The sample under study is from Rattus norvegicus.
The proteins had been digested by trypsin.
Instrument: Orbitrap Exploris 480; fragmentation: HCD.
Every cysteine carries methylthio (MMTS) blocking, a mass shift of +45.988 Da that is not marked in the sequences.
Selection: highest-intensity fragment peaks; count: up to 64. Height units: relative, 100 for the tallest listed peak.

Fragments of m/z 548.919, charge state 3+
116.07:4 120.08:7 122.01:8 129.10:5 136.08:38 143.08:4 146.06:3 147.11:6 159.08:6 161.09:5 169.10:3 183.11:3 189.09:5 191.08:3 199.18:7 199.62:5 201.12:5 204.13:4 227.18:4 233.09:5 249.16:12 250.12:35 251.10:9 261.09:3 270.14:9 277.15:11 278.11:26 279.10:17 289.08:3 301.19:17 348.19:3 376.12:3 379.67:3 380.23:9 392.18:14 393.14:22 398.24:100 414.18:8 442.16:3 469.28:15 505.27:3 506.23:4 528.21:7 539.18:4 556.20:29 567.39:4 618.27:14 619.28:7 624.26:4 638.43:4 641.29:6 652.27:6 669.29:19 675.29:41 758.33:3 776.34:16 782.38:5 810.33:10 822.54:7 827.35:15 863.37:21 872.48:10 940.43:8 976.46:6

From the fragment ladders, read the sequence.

The neutral mass calculated from the precursor m/z 548.919 and charge 3+ is 1643.735 Da.

We read the y series from the C-terminus, starting from water plus a proton (19.018):
y1 147.11: +128.09 = K
y2 204.13: +57.02 = G
y3 301.19: +97.06 = P
y4 398.24: +97.05 = P
y5 469.28: +71.04 = A
y6 618.27: +148.99 = C(+45.99)
y7 675.29: +57.02 = G
y8 776.34: +101.05 = T
y9 863.37: +87.03 = S
y10 976.46: +113.09 = L/I
Going from the last y ion to the whole peptide (MH+): 668.28 = a gap that this step does not resolve

b ladder (N-terminus first), start = proton (1.007):
b2 278.11: +277.10 = a gap that may be C(+45.99) + K, or N + Y (this step gives no order)
b3 393.14: +115.03 = D
b4 556.20: +163.06 = Y
b5 669.29: +113.09 = L/I
b6 782.38: +113.09 = L/I

What the steps support is <277.10>DYLLSTGCAPPGK; they leave the rest open. I and L are not distinguished.

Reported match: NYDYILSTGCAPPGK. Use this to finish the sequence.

Gap 277.10 -> NY (277.106)
Its calculated mass is 1643.732 Da, and the precursor gives 1643.735.

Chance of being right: 99%
Fragment matches: 147.11 y1, 204.13 y2, 301.19 y3, 398.24 y4, 199.62 y4++, 469.28 y5, 618.27 y6, 675.29 y7, 776.34 y8, 863.37 y9, 976.46 y10, 278.11 b2, 393.14 b3, 556.20 b4, 669.29 b5, 782.38 b6, 129.10 y1-H2O, 380.23 y4-H2O, 758.33 y8-H2O, 379.67 y8-H2O++, 261.09 b2-NH3, 376.12 b3-NH3, 539.18 b4-NH3, 652.27 b5-NH3, 250.12 a2, 528.21 a4, 641.29 a5, 159.08 TG internal, 161.09 ST-CO internal, 169.10 AP internal, 183.11 LS-H2O internal, 189.09 ST internal, 199.18 IL-CO internal, 201.12 LS internal, 227.18 IL internal, 279.10 YD internal, 392.18 DYI internal, 442.16 YDY internal, 136.08 imm(Y)
Likely co-fragmented peptide: YLAIAPPIIK (2+), giving 277.15 b2, 348.19 b3, 567.39 y5, 638.43 y6, 822.54 y8